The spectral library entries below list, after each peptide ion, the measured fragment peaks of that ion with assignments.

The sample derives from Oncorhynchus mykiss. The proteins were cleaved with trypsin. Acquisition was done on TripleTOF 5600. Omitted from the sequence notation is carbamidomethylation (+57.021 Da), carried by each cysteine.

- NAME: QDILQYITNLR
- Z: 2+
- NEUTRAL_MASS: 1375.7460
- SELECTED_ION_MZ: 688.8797
m/z|Intensität|Zuordnung
216.097|8|a2
226.084|21|b2-H2O
227.067|7|b2-NH3
242.150|8|internal LQ
244.093|34|b2
271.177|3|y2-NH3
292.128|3|internal QY
294.146|5|
311.173|6|
312.155|8|
329.180|6|a3
339.166|14|b3-H2O
340.150|9|b3-NH3
357.177|38|b3
360.193|3|
385.219|4|y3-NH3
402.248|9|y3
425.240|7|
445.242|3|y7-H2O++
452.253|7|b4-H2O
453.235|13|b4-NH3
470.263|9|b4
503.293|36|y4
580.309|7|b5-H2O
581.293|7|b5-NH3
598.344|3|
616.377|42|y5
744.364|6|b6-NH3
762.408|5|y6-NH3
779.441|100|y6
889.475|4|y7-H2O
890.470|23|y7-NH3
907.499|92|y7
1003.561|6|y8-NH3
1020.587|74|y8
1133.648|43|y9
1248.673|6|y10
1248.744|4|
1249.710|5|
1358.735|27|
Match confidence: near certain